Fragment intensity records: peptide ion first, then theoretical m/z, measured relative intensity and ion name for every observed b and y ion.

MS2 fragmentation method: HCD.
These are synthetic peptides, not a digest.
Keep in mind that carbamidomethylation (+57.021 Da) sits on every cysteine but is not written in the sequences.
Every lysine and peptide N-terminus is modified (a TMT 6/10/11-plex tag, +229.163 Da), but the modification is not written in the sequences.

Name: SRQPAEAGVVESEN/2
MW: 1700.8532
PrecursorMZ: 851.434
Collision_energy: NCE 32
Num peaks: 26
133.0608 18 y1
262.1034 8 y2
349.1354 16 y3
473.3033 9 b2
478.1780 5 y4
485.2694 5 b7 2+
513.7802 22 b8 2+
563.3143 65 b9 2+
577.2464 3 y5
601.3619 10 b3
612.8485 62 b10 2+
677.3698 100 b11 2+
693.3364 8 y13 2+
720.8859 44 b12 2+
733.3363 3 y7
769.4518 5 b5
785.4072 61 b13 2+
804.3734 4 y8
898.4944 17 b6
969.5315 9 b7
1004.4531 3 y10
1026.5530 8 b8
1101.5059 3 y11
1125.6213 23 b9
1224.6898 19 b10
1353.7324 19 b11

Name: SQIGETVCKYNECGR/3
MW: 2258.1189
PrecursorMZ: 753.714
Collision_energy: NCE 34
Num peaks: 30
175.1190 53 y1
232.1404 23 y2
317.2022 67 b1
392.1711 93 y3
445.2608 100 b2
521.2137 14 y4
558.3448 60 b3
578.2925 14 y7 2+
615.3663 24 b4
635.2566 24 y5
658.3079 27 y8 2+
707.8421 25 y9 2+
731.4104 78 b9 2+
744.4089 73 b5
758.3659 67 y10 2+
798.3199 35 y6
812.9421 30 b10 2+
822.8872 8 y11 2+
845.4566 37 b6
851.3979 57 y12 2+
869.9636 30 b11 2+
907.9400 36 y13 2+
934.4849 45 b12 2+
944.5250 16 b7
971.9692 18 y14 2+
1014.5002 8 b13 2+
1043.0109 46 b14 2+
1104.5557 5 b8
1155.5778 6 y7
1315.6084 10 y8

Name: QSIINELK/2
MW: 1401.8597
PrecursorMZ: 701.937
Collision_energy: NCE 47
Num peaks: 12
358.2288 86 b1
376.2757 43 y1
445.2608 100 b2
489.3598 23 y2
558.3448 41 b3
618.4024 5 y3
671.4290 13 b4
732.4453 10 y4
785.4719 11 b5
845.5294 5 y5
914.5145 5 b6
1045.6455 2 y7

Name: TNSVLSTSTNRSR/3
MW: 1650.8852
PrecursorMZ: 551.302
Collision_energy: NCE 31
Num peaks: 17
175.1190 40 y1
262.1510 13 y2
331.2179 7 b1
411.2148 7 y7 2+
445.2608 13 b2
454.7309 13 y8 2+
511.2729 13 y9 2+
532.2928 100 b3
560.8071 7 y10 2+
604.3231 7 y11 2+
631.3613 100 b4
661.3445 20 y12 2+
695.8781 13 b11 2+
720.3748 13 y6
739.3940 27 b12 2+
744.4453 27 b5
908.4544 7 y8

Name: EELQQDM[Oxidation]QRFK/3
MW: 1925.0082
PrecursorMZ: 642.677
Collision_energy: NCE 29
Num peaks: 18
340.2263 3 y3 2+
359.2128 11 b1
376.2757 14 y1
404.2556 7 y4 2+
477.7733 100 y5 2+
488.2554 14 b2
523.3442 18 y2
535.2867 2 y6 2+
599.3160 3 y7 2+
601.3395 11 b3
663.3453 4 y8 2+
702.3430 4 b9 2+
719.8873 8 y9 2+
729.3980 8 b4
775.8772 1 b10 2+
784.4086 6 y10 2+
857.4566 3 b5
972.4836 23 b6

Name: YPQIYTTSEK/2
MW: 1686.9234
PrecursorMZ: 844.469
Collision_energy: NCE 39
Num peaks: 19
376.2757 39 y1
393.2336 100 b1
490.2863 5 b2
505.3183 14 y2
592.3503 22 y3
618.3448 24 b3
648.3558 2 y9 2+
693.3980 21 y4
731.4290 13 b4
794.4457 26 y5
894.4922 7 b5
957.5090 29 y6
995.5400 3 b6
1070.5931 12 y7
1096.5876 2 b7
1183.6196 1 b8
1198.6517 3 y8
1295.7045 32 y9
1312.6622 2 b9

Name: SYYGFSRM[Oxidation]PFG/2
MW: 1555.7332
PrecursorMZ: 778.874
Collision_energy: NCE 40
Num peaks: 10
223.1077 30 y2
317.2022 100 b1
320.1605 96 y3
480.2656 74 b2
545.7796 97 b7 2+
643.3289 62 b3
700.3503 98 b4
847.4188 85 b5
934.4508 51 b6
1334.6400 34 b9

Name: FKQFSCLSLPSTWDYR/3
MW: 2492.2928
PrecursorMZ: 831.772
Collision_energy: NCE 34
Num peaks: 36
175.1190 9 y1
338.1823 100 y2
367.7519 4 b2 2+
377.2386 3 b1
431.7812 9 b3 2+
453.2092 2 y3
462.7141 4 y7 2+
505.3154 11 b4 2+
519.2562 1 y8 2+
548.8314 12 b5 2+
628.8467 32 b6 2+
639.2885 2 y4
685.3887 27 b7 2+
728.9048 61 b8 2+
734.4965 1 b2
740.3362 3 y5
785.4468 28 b9 2+
827.3682 5 y6
862.5551 1 b3
877.4892 2 b11 2+
924.4210 41 y7
928.0131 1 b12 2+
1009.6235 1 b4
1037.5051 5 y8
1059.0380 2 y15 2+
1078.5662 9 b14 2+
1096.6555 1 b5
1124.5371 10 y9
1160.0978 1 b15 2+
1237.6212 2 y10
1256.6862 1 b6
1369.7703 1 b7
1397.6519 2 y11
1456.8022 2 b8
1484.6838 1 y12
1569.8864 2 b9